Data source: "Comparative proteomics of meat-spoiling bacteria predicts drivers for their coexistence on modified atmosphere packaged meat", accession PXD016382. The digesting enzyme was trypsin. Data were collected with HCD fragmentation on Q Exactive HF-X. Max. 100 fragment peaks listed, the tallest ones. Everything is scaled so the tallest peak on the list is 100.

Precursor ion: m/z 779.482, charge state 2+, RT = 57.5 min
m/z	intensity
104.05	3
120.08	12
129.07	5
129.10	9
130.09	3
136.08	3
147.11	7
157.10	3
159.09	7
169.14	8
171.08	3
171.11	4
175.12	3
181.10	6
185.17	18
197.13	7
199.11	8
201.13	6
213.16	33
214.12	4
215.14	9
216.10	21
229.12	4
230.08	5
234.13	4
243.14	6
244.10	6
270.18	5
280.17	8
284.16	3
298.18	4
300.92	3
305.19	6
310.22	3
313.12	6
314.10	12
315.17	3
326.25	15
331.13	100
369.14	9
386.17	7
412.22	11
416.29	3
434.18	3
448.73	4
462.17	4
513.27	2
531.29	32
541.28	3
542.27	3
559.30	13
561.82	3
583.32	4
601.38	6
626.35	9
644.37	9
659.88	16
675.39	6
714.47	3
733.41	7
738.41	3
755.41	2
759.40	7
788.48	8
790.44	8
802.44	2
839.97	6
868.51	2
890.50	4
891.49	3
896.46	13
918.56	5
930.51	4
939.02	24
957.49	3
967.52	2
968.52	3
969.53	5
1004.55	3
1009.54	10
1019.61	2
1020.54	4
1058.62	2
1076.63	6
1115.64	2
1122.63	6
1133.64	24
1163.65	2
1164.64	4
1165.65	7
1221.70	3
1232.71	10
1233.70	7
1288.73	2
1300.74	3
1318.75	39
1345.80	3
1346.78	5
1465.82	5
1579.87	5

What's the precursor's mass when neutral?
Result 1556.949 Da; calc: (m/z − 1.00728) × 2.

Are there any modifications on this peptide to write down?
No reportable modification.

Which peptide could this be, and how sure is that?
IVIVGGTGFIGQGLVK (0.99)

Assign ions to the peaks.
mz,ion
213.16,b2
1133.64,y12
185.17,a2
326.25,b3
120.08,F immonium
1232.71,y13
129.10,y1-H2O
147.11,y1
601.38,y6
1076.63,y11
918.56,y9
1345.80,y14
714.47,y7
416.29,y4
130.09,y1-NH3
1115.64,y12-H2O
1019.61,y10
1058.62,y11-H2O

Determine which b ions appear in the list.
b2 and b3.

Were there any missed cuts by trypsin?
No missed sites.